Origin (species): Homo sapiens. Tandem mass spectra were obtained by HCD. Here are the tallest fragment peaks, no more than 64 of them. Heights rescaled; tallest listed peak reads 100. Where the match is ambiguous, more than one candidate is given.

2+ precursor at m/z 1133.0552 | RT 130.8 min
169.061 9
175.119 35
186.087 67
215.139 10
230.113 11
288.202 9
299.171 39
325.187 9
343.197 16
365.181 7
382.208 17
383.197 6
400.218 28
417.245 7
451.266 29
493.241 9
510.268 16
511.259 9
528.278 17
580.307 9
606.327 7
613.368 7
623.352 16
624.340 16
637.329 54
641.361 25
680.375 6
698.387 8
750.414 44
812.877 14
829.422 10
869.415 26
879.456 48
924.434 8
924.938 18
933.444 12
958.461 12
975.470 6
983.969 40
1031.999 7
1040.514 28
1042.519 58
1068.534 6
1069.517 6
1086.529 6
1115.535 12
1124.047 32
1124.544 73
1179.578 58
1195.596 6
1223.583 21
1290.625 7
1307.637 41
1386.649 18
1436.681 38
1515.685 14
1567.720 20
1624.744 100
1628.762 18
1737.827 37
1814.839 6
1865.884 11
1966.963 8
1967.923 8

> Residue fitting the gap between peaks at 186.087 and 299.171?
The distance between the peaks is 113.084, which fits the residue mass of leucine or isoleucine (L/I), 113.084.

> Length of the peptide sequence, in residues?
19 residues in total.

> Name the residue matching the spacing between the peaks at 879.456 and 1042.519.
The difference is 163.063, which corresponds to tyrosine (Y), residue mass 163.063.

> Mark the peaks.
y1 +R (175.119), y2 +I (288.202), y3 +Y (451.266), y4 +E (580.307), y5 +G (637.329), y6 +L (750.414), y7 +E (879.456), y8 +Y (1042.519), y9 +H (1179.578), y10 +Q (1307.637), y11 +E (1436.681), y12 +M (1567.720), y13 +G (1624.744), y13^2+ (812.877), y14 +L (1737.827), y14^2+ (869.415), y15 +Q (1865.884), y15^2+ (933.444), y16^2+ +T (983.969), y17^2+ +L (1040.514), b2 +GQ (186.087), b3 +L (299.171), b4 +T (400.218), b5 +Q (528.278), b6 +L (641.361), b7 +G (698.387), b8 +M (829.422), b9 +E (958.461), b10 +Q (1086.529), b11 +H (1223.583), b12 +Y (1386.649), b13 +E (1515.685), b14 +L (1628.762), b16 +GE (1814.839), y15-18^2+ (924.434), y15-17^2+ (924.938), y17-17^2+ (1031.999), b2-17 (169.061), b4-18 (382.208), b5-18 (510.268), b6-18 (623.352), b6-17 (624.340), b7-18 (680.375), a6 (613.368), precursor-18^2+ (1124.047), precursor-17^2+ (1124.544), internal LT (215.139), internal TQ (230.113), internal QLT-18 (325.187), internal QLT (343.197)

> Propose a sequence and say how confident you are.
GQLTQLGMEQHYELGEYIR
Match probability: 0.99